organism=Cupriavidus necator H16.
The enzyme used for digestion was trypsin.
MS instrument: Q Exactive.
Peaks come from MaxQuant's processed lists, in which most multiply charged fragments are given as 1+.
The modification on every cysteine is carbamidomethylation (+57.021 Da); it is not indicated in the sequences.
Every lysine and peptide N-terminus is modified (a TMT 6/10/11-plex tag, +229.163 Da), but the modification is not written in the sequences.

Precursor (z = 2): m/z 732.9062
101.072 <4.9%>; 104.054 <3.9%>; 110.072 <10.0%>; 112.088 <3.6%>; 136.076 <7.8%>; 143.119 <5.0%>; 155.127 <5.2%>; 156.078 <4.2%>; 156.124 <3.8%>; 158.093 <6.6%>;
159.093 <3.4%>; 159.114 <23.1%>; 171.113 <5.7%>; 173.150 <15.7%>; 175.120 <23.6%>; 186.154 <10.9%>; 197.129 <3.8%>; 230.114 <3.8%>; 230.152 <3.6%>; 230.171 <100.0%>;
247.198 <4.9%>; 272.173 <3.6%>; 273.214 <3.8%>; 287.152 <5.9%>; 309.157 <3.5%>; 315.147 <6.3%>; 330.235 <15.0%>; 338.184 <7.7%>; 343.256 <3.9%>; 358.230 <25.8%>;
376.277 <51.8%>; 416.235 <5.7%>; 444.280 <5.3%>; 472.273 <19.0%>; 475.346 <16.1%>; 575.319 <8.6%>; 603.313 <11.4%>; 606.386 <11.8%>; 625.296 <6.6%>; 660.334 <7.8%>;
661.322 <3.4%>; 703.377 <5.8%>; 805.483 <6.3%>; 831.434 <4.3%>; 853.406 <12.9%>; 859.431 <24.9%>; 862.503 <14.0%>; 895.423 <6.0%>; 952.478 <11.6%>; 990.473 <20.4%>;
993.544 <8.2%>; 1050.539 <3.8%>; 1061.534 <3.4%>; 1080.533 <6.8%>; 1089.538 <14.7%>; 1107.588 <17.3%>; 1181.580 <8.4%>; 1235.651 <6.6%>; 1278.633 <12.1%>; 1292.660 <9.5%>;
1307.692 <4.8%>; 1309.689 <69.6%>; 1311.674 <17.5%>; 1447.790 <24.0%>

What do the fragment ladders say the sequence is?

The 2+ precursor at m/z 732.9062 corresponds to a neutral mass of 1463.798 Da.

y ladder from the C-terminus, baseline water + proton = 19.018:
y1 376.277: +357.259 = K(+229.16)
y2 475.346: +99.069 = V
y3 606.386: +131.040 = M
y5 805.483: +199.097 = a gap that may be A + Q (this step gives no order)
y6 862.503: +57.020 = G
y7 993.544: +131.041 = M
y8 1107.588: +114.044 = N
Spacing between the final y ion and MH+: 357.22 = Q with the terminal +229.16

b series, reading in from the N-terminus, initial value a proton (1.007):
b1 358.230: +357.223 = Q with the terminal +229.16
b2 472.273: +114.043 = N
b3 603.313: +131.040 = M
b4 660.334: +57.021 = G
b6 859.431: +199.097 = a gap that may be A + Q (this step gives no order)
b7 990.473: +131.042 = M
b8 1089.538: +99.065 = V
Step from the final b ion to the whole peptide (MH+ - H2O): 357.26 = K(+229.16)

Result: QNMG<gap 199.097>MVK, incomplete where a mass is shown.

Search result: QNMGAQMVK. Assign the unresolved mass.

199.097 Da is AQ, whose residues add up to 199.096.
The whole peptide comes to 1463.799 Da, against 1463.798 measured.

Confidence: 99%
What each peak is:
376.277	y1
475.346	y2
606.386	y3
805.483	y5
862.503	y6
993.544	y7
1107.588	y8
358.230	b1
472.273	b2
603.313	b3
660.334	b4
859.431	b6
990.473	b7
1089.538	b8
330.235	a1
444.280	a2
575.319	a3
831.434	a6
101.072	Imm-Q
104.054	Imm-M
230.171	intact tag